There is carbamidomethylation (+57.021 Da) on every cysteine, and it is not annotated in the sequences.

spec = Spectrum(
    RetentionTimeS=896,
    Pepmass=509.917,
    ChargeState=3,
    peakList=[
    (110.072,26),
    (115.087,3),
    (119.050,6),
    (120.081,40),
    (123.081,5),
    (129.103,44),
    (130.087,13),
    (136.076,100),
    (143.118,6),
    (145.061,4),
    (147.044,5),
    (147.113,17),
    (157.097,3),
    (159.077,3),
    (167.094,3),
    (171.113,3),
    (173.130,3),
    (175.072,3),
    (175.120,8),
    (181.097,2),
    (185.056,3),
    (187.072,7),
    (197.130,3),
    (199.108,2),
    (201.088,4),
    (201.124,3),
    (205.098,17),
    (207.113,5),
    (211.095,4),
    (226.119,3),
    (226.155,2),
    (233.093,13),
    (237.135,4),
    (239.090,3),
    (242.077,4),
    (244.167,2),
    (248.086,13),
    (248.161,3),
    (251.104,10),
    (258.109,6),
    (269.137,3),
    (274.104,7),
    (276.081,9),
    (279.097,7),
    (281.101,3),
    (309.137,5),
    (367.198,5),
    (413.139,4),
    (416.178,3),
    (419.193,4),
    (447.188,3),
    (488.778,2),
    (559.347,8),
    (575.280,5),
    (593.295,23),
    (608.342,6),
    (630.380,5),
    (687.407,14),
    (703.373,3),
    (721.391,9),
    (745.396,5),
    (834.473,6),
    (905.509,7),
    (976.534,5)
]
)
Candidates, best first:
1. YDSGEAAIKPEGYK (secure, 99%)
Chemical formula: C68H102N16O24 | Bond coverage: 8 of 13 | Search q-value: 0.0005 | Protein match: OmpA-like domain-containing protein (NITMOv2_0169, A0A0K2G6X2) | Measured neutral mass: 1526.729 Da | Order taken from the database: Y1-D2, S3-E5, P10-E11, G12-Y13
Peak labels: 129.103 y1-H2O | 130.087 y1-NH3 | 136.076 immonium Y | 147.113 y1 | 251.104 a2 | 258.109 int(GEA) | 274.104 int(SGE) | 279.097 b2 | 367.198 y3 | 447.188 int(PEGY) | 488.778 y9(2+) | 575.280 y5-H2O | 593.295 y5 | 703.373 y6-H2O | 721.391 y6 | 834.473 y7 | 905.509 y8

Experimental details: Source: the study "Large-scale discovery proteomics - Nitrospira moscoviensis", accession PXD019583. Sample organism: Nitrospira moscoviensis. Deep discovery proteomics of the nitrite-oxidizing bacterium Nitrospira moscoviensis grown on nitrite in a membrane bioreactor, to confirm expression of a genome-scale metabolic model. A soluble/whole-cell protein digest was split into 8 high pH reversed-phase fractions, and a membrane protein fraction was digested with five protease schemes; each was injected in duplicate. Recorded for this sample: strain: M-1; genome: NZ_CP011801.1; material: cells; medium: NOB mineral salts medium with nitrite; setting: membrane bioreactor, steady state; extract: membrane protein fraction (DDM solubilised). The protease here was trypsin. Which instrument? Q Exactive.